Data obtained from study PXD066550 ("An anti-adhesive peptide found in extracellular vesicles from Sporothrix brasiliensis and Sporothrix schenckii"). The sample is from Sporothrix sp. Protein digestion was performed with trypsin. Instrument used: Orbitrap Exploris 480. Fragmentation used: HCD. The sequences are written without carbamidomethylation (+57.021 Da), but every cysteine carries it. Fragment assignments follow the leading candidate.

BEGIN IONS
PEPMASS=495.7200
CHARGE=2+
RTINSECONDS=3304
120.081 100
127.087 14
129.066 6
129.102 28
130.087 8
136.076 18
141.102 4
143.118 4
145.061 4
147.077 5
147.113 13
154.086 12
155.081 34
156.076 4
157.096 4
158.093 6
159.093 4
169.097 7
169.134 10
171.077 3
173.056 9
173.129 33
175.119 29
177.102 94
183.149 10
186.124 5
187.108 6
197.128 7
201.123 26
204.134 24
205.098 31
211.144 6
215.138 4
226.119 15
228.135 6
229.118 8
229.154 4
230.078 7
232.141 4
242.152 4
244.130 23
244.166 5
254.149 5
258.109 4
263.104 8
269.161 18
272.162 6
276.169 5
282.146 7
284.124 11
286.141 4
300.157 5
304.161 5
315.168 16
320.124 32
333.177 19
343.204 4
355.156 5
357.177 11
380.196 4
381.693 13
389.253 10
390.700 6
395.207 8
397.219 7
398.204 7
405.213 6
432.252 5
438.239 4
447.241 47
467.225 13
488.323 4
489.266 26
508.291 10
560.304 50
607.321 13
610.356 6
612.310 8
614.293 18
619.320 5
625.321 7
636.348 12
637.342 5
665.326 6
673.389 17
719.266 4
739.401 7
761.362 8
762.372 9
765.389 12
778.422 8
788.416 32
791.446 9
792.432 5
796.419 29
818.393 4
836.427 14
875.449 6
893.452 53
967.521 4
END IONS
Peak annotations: 175.119 y1 +R, 304.161 y2 +E, 467.225 y3 +Y, 614.293 y4 +F, 761.362 y5 +F, 818.393 y6 +G, 173.056 b2 +DG, 230.078 b3 +G, 158.093 y1-NH3, 145.061 a2, 120.081 imm. F, 136.076 imm. Y
Likeliest peptide: DGGFFYER
Assignment confidence: almost certain
PTMs: none | Molecular formula: C46H59N11O14 | Calculated monoisotopic mass: 989.4243 Da | Bond coverage: 6 of 7 | Observed mass: 989.425 Da | Order taken from the database: D1-G2